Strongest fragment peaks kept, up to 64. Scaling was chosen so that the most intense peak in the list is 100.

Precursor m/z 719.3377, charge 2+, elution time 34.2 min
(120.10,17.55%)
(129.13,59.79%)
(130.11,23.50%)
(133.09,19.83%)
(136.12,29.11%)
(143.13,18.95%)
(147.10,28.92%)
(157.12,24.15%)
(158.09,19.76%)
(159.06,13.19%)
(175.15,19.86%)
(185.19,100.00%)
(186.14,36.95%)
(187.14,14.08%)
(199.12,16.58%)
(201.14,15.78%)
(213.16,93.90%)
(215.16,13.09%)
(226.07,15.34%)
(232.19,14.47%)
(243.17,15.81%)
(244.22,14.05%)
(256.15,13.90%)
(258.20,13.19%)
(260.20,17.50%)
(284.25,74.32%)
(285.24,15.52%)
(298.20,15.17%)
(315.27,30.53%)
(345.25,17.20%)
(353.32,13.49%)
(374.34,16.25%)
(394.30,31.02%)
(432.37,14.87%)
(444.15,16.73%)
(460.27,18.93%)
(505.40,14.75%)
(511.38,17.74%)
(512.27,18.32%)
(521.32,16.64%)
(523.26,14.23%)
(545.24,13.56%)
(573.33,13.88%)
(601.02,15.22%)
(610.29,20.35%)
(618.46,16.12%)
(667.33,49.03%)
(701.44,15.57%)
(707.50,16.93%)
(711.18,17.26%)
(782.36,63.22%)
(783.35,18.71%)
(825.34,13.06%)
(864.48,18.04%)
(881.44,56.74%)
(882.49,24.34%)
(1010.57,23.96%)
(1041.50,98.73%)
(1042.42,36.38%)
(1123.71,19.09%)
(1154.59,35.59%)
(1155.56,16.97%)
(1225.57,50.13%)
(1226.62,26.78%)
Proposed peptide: VIAIC[+57.0215]VDGSEC[+57.0215]SK - very high, 99%
Chemical formula: C58H100N16O22S2
Calculated mass: 1436.6640 Da
Intensity explained: 55%
Bonds covered: 10 of 12
Neutral mass: 1436.661 Da
Ion assignments:
185.19,a2+
1041.50,y9+
213.16,b2+
284.25,b3+
782.36,y7+
129.13,y1-H2O+
881.44,y8+
1225.57,y11+
667.33,y6+
1042.42,y9+ M+1
1154.59,y10+
394.30,y3+
147.10,y1+
1226.62,y11+ M+1
882.49,y8+ M+1
610.29,y5+
783.35,y7+ M+1
1155.56,y10+ M+1
521.32,y9++
523.26,y4+
256.15,a3+

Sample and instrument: Sample source (organism): Exaiptasia diaphana. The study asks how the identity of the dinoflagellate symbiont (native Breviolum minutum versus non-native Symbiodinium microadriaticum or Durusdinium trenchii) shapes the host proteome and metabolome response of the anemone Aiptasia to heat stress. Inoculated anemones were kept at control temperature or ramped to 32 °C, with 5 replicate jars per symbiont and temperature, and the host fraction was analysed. Sample details: material: host tissue fraction (symbionts removed). Protease used: trypsin. The spectra come from Orbitrap Fusion Lumos, and fragmentation was by HCD. Fragment masses are of low resolution, good to about 0.5 m/z.